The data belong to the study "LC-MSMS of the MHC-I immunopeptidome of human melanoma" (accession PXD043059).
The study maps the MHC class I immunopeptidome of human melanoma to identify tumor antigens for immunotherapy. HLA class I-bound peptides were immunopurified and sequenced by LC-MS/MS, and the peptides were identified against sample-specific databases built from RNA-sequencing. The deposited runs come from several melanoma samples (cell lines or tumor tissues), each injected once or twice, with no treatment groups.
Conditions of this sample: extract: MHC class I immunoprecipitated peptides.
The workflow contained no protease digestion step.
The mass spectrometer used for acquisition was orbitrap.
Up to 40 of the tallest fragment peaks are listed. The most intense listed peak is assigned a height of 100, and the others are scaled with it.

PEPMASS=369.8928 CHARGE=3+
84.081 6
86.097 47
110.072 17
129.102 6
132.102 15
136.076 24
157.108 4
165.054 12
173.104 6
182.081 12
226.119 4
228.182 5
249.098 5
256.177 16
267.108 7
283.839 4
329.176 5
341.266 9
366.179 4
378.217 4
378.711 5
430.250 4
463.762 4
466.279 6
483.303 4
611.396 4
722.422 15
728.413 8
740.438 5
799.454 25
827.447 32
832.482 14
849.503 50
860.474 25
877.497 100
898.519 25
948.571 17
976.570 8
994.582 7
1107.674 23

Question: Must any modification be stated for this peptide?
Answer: None to report.

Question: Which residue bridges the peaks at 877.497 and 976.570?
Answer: Taking the difference yields 99.073, in agreement with valine (V), residue mass 99.068.

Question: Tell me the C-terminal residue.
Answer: Residue: leucine or isoleucine (L/I).

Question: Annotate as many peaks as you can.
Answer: K-NH3 immonium 84.081; L/I immonium 86.097; H immonium 110.072; y1 132.102; a2 228.182; int EH-H2O 249.098; b2 256.177; int EH 267.108; a3 341.266; int EHV 366.179; b7-H2O 2+ 430.250; b4-NH3 466.279; b4 483.303; b5 611.396; b6-H2O 722.422; b6 740.438; a7 849.503; b7-NH3 860.474; b7 877.497; a8 948.571; b8 976.570

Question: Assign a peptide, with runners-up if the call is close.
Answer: RVINKEHVL 99%

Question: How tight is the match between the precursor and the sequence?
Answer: The calculated m/z equals 369.8926; accordingly, the error equals +0.5 ppm.